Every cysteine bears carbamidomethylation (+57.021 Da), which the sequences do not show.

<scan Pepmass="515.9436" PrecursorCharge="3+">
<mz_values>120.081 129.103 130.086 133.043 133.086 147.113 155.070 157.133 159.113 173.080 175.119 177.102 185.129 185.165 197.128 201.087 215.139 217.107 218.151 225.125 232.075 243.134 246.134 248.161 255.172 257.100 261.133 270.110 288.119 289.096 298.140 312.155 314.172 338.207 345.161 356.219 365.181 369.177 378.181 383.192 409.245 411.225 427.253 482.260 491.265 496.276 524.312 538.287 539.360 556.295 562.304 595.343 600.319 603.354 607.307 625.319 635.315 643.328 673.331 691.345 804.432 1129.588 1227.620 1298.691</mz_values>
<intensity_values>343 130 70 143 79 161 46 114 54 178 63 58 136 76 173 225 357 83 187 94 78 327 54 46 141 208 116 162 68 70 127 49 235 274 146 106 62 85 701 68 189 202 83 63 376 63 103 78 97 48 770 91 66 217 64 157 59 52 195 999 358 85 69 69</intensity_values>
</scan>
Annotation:
691.345 → y6
562.304 → y5
378.181 → y3
491.265 → y4
804.432 → y7
215.139 → a2
243.134 → b2
338.207 → b3-H2O
314.172 → int(LAE)
201.087 → int(AE)
673.331 → y6-H2O
409.245 → b4-H2O
218.151 → y2
270.110 → int(AES-H2O)
147.113 → y1
625.319 → b6-H2O
345.161 → int(AIC)
133.043 → imm. C(cam)
185.129 → int(LA)
129.103 → y1-H2O
157.133 → int(LA-CO)
356.219 → b3
225.125 → b2-H2O
427.253 → b4
232.075 → int(CA)
538.287 → b5-H2O
130.086 → y1-NH3
288.119 → int(AES)
246.134 → y4++
643.328 → b6
556.295 → b5
First choice: ELLAESVIEAICAK, probability 0.99
Monoisotopic mass: 1544.8120 Da | Intensity explained: 68% | Backbone bonds with an ion: 12 of 13 | Protein's organism: Sordaria macrospora | Precursor neutral mass: 1544.809 Da

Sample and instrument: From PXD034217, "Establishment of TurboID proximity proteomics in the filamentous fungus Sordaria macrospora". Sample source (organism): Sordaria macrospora. Recorded for this sample: material: mycelium; medium: Sordaria Westergaard's medium with 50 nM biotin and 40 mg/L arginine; time: 4 days growth; treatment: biotin boost 10 µM, 30 min; extract: biotin affinity purification (Strep-Tactin). The digest was prepared with trypsin. Which instrument? Q Exactive HF. Fragment peaks have been charge-reduced to 1+ wherever their charge could be determined.